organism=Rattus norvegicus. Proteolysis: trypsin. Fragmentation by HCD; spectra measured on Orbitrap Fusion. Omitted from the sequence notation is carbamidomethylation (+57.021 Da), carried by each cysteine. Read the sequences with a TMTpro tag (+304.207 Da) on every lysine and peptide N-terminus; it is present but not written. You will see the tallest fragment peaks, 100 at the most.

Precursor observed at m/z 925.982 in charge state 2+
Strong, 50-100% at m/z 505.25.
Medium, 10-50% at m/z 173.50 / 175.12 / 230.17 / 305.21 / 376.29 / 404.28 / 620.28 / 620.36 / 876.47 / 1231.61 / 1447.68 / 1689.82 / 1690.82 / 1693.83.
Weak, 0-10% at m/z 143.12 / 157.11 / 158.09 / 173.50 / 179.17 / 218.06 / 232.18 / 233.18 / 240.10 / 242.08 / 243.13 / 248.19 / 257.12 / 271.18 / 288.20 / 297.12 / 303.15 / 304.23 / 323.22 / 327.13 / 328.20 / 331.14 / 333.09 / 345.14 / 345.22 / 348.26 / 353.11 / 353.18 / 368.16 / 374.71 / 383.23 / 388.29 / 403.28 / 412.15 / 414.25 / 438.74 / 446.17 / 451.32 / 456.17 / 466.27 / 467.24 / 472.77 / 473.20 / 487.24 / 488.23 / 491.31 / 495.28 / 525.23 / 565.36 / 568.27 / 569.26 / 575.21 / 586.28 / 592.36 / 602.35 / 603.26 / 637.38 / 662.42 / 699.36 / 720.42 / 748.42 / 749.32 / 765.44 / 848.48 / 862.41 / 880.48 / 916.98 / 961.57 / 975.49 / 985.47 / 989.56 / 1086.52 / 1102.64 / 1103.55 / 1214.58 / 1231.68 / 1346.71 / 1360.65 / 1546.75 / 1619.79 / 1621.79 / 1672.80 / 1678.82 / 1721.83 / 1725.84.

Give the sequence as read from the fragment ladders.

The precursor ion at m/z 925.982 carries charge 2+, so its neutral mass is 1849.949 Da.

y-ion series, C-terminus onward, starting at 19.018 (water plus a proton):
y1 175.12: +156.10 = R
y2 288.20: +113.08 = L/I
y3 345.22: +57.02 = G
y4 505.25: +160.03 = C(+57.02)
y5 620.28: +115.03 = D
y6 749.32: +129.04 = E
y7 862.41: +113.09 = L/I
y8 975.49: +113.08 = L/I
y9 1103.55: +128.06 = Q
y10 1231.61: +128.06 = Q
y11 1360.65: +129.04 = E
y12 1447.68: +87.03 = S
Delta (MH+ - last y): 403.28 = V with the terminal +304.21

With a proton (1.007) as the starting point, the b ladder from the N-terminus reads:
b1 404.28: +403.27 = V with the terminal +304.21
b2 491.31: +87.03 = S
b3 620.36: +129.05 = E
b4 748.42: +128.06 = Q
b5 876.47: +128.05 = Q
b6 989.56: +113.09 = L/I
b7 1102.64: +113.08 = L/I
b8 1231.68: +129.04 = E
b9 1346.71: +115.03 = D

The peptide in the match is VSEQQLLEDCGIR, at 1849.953 Da by calculation. These steps cannot tell L from I.

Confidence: high
What each peak is: 157.11: y1-H2O, 158.09: y1-NH3, 175.12: y1, 218.06: internal-CG, 243.13: internal-LE, 257.12: internal-QQ, 271.18: y2-NH3, 288.20: y2, 305.21: intact tag, 327.13: internal-SEQ-H2O, 328.20: y3-NH3, 331.14: internal-CGI, 333.09: internal-DCG, 345.14: internal-SEQ, 345.22: y3, 376.29: a1, 404.28: b1, 446.17: internal-DCGI, 473.20: internal-SEQQ, 487.24: y4-H2O, 488.23: y4-NH3, 491.31: b2, 505.25: y4, 592.36: a3, 602.35: b3-H2O, 603.26: y5-NH3, 620.28: y5, 620.36: b3, 720.42: a4, 748.42: b4, 749.32: y6, 848.48: a5, 862.41: y7, 876.47: b5, 916.98: prec-H2O^2+, 961.57: a6, 975.49: y8, 989.56: b6, 1086.52: y9-NH3, 1102.64: b7, 1103.55: y9, 1214.58: y10-NH3, 1231.61: y10, 1231.68: b8, 1346.71: b9, 1360.65: y11, 1447.68: y12, 1546.75: b11-NH3